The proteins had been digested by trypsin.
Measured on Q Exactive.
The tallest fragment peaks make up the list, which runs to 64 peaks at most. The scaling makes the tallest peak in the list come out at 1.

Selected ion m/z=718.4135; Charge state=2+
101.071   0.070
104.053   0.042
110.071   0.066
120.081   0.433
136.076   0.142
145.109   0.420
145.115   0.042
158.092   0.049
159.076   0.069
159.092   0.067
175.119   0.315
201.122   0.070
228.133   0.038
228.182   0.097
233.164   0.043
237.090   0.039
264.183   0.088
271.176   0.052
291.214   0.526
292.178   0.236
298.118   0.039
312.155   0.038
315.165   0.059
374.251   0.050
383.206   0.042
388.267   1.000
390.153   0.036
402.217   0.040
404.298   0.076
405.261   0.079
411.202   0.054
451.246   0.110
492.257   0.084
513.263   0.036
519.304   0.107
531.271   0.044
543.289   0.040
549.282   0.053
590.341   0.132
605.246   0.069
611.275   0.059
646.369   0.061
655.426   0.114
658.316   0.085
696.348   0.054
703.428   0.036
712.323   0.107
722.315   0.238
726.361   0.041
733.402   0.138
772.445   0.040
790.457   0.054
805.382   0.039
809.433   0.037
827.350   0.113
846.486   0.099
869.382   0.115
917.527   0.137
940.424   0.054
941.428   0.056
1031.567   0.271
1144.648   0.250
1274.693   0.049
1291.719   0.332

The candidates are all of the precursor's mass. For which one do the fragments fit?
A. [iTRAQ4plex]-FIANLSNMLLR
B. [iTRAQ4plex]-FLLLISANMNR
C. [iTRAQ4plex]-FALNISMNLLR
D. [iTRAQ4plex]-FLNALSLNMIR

Select D ([iTRAQ4plex]-FLNALSLNMIR).

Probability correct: 0.99
Peak labels: 104.053 = immonium M; 120.081 = immonium F; 145.109 = intact tag; 158.092 = y1-NH3; 175.119 = y1; 264.183 = a1; 271.176 = y2-NH3; 292.178 = b1; 315.165 = int. SLN; 402.217 = y3-NH3; 405.261 = b2; 519.304 = b3; 590.341 = b4; 646.369 = y5; 703.428 = b5; 733.402 = y6; 772.445 = b6-H2O; 790.457 = b6; 846.486 = y7; 917.527 = y8; 1031.567 = y9; 1144.648 = y10